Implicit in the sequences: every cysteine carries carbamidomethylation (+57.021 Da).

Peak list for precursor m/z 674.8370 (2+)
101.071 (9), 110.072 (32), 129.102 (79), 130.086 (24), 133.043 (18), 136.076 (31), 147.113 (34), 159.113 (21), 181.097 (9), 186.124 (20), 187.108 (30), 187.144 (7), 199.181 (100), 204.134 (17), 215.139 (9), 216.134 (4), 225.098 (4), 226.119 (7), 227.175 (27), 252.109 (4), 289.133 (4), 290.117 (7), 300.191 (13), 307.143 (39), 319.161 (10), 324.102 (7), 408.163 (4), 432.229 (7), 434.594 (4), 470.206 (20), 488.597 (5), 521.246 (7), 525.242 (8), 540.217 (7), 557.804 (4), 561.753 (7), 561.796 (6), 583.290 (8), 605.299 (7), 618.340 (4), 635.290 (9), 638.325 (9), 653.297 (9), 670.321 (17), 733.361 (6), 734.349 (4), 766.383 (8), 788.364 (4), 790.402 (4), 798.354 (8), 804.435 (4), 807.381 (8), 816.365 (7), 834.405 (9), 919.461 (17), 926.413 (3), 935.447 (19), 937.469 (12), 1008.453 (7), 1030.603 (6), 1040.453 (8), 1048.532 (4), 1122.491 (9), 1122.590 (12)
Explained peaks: 110.072 (H immonium) | 129.102 (y1-H2O+) | 130.086 (y1-NH3+) | 133.043 (C(cam) immonium) | 136.076 (Y immonium) | 147.113 (y1+) | 199.181 (a2+) | 225.098 (internal HS) | 227.175 (b2+) | 252.109 (internal NH) | 289.133 (y2-H2O+) | 290.117 (y2-NH3+) | 307.143 (y2+) | 324.102 (internal YC) | 470.206 (y3+) | 561.753 (y9++) | 583.290 (y4+) | 653.297 (y5-NH3+) | 670.321 (y5+) | 766.383 (b7+) | 807.381 (y6+) | 1008.453 (y8+) | 1122.491 (y9+)
Best hit: LLNSNHSLYCK, probability 99%
Modified residues: only the fixed ones | Formula: C58H93N17O18S | Theoretical neutral mass: 1347.6605 Da | Error: -0.8 ppm | Matched intensity: 58% | Bonds covered: 8 of 10 | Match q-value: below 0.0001 | Source protein: Cell adhesion molecule CEACAM20 (Ceacam20, Q9D2Z1) | Taxon: Mus musculus | Order not shown by the fragments: S4-N5

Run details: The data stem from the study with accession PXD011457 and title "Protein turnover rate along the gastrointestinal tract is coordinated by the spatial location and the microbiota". The sample is from Mus musculus. Sample details: fraction: SAX fraction pH 11. For digestion, trypsin was used. Ion dissociation was performed by HCD.